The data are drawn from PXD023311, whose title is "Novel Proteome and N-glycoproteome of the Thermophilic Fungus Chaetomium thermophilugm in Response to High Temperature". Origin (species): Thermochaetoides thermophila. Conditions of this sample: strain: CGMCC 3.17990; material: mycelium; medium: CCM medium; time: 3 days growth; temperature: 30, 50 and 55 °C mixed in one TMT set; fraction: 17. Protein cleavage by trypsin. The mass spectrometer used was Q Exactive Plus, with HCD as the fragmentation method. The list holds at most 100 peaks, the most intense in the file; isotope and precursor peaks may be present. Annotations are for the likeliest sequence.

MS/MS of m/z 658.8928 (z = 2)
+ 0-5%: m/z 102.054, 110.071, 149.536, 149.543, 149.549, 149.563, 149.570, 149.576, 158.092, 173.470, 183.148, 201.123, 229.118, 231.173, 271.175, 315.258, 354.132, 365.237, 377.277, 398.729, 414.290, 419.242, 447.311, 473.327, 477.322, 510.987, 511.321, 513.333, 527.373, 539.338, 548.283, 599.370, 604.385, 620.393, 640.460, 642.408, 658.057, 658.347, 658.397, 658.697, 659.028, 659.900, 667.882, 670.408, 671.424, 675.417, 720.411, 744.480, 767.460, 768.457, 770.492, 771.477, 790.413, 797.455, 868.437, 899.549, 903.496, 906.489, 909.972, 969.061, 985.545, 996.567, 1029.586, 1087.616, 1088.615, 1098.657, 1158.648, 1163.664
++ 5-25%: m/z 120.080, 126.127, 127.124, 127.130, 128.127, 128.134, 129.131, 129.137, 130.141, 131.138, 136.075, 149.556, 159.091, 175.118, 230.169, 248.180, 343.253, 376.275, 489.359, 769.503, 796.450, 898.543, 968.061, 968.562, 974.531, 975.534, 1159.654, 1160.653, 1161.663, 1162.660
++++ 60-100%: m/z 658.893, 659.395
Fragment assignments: 102.054 [immonium E]; 126.127 [tag reporter]; 127.124 [tag reporter]; 127.130 [tag reporter]; 128.127 [tag reporter]; 128.134 [tag reporter]; 129.131 [tag reporter]; 129.137 [tag reporter]; 130.141 [tag reporter]; 131.138 [tag reporter]; 158.092 [y1-NH3+]; 175.118 [y1+]; 230.169 [intact tag]; 231.173 [intact tag isotope]; 271.175 [y2-NH3+]; 315.258 [a1+]; 343.253 [b1+]; 414.290 [b2+]; 419.242 [y3+]; 527.373 [b3+]; 548.283 [y4+]; 640.460 [b4+]; 658.893 [precursor++]; 659.395 [precursor++ isotope]; 659.900 [precursor++ 2nd isotope]; 769.503 [b5+]; 790.413 [y6+]; 898.543 [b6+]; 899.549 [b6+ isotope]; 903.496 [y7+]; 974.531 [y8+]; 975.534 [y8+ isotope]; 1029.586 [b7+]
Suggested sequence: (tmt)-IALLEEMLR, probability 99%
PTMs: a TMT 6/10/11-plex tag on the N-terminus
Chemical formula: C56[13C]4H106N13[15N]O16S
Precursor mass error: -2.0 ppm
Intensity explained: 59%
Cleavages seen: 8 of 8
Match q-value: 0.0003
Protein: Zn(2)-C6 fungal-type domain-containing protein (CTHT_0017920, G0S2P0)
Protein positions: 92-100
Taxon: Chaetomium thermophilum
Precursor neutral mass: 1315.771 Da
Stretches of unproven order: none